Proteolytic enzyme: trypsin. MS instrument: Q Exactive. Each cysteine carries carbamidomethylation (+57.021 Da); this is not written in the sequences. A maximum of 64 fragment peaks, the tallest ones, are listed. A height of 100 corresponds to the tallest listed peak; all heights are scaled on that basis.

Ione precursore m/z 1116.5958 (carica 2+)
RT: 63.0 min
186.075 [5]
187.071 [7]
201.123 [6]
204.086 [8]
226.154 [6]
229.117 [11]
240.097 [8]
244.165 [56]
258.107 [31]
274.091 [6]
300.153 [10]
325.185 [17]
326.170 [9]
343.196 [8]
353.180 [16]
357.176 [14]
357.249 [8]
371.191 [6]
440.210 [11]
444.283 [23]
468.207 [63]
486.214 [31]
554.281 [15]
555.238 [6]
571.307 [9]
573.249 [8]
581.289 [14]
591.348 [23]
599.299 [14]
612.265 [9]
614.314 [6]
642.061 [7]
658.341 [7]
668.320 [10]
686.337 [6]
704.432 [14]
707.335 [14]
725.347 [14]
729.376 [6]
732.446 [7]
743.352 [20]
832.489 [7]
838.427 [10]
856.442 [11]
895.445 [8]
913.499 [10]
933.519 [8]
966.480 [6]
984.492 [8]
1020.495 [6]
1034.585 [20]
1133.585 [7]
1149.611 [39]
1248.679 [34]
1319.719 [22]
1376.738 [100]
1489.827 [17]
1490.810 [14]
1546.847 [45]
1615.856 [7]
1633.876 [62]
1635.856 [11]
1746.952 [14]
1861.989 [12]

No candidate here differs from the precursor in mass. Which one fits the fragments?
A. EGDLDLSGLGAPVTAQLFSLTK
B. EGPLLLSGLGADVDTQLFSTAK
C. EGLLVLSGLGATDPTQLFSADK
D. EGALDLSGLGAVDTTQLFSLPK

D fits best.

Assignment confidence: 99%
Fragment annotation: y2 at 244.165; y3 at 357.249; y4 at 444.283; y5 at 591.348; y6 at 704.432; y7 at 832.489; y9 at 1034.585; y10 at 1149.611; y11 at 1248.679; y12 at 1319.719; y13 at 1376.738; y14 at 1489.827; y15 at 1546.847; y16 at 1633.876; y17 at 1746.952; y18 at 1861.989; b2 at 187.071; b3 at 258.107; b4 at 371.191; b5 at 486.214; b6 at 599.299; b7 at 686.337; b8 at 743.352; b9 at 856.442; b11 at 984.492; y2-H2O at 226.154; y16-H2O at 1615.856; b3-H2O at 240.097; b4-H2O at 353.180; b5-H2O at 468.207; b6-H2O at 581.289; b7-H2O at 668.320; b8-H2O at 725.347; b9-H2O at 838.427; b10-H2O at 895.445; b11-H2O at 966.480; a4 at 343.196; a6 at 571.307; a7 at 658.341; internal LS at 201.123; internal LD at 229.117; internal ALD at 300.153; internal GALD at 357.176